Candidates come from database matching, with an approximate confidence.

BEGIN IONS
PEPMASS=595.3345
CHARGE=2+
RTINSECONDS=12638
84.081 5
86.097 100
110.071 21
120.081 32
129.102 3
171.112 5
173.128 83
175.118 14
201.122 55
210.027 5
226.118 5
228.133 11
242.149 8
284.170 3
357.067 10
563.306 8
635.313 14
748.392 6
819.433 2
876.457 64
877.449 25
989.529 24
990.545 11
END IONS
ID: SLLGALDMTLR, probability 0.99
PTMs: none
Molecular formula: C51H92N14O16S
Calculated monoisotopic mass: 1188.6536 Da
Precursor mass error: +0.7 ppm
Explained intensity: 73%
Bond coverage: 6 of 10
Explained peaks:
imm(L/I): 86.097
int. LG: 171.112
a2+: 173.128
y1+: 175.118
b2+: 201.122
int. LGA: 242.149
y5+: 635.313
y6+: 748.392
y7+: 819.433
y8+: 876.457
y9+: 989.529

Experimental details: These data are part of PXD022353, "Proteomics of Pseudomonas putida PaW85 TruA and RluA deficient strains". Taxonomy: Pseudomonas putida KT2440. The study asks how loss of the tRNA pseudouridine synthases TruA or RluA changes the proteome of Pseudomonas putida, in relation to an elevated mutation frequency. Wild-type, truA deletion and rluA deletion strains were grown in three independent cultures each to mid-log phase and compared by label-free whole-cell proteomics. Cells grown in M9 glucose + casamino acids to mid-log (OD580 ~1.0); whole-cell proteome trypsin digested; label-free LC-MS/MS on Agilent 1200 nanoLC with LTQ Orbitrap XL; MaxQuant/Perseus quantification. The proteins underwent trypsin digestion. The spectra were recorded on LTQ Orbitrap XL.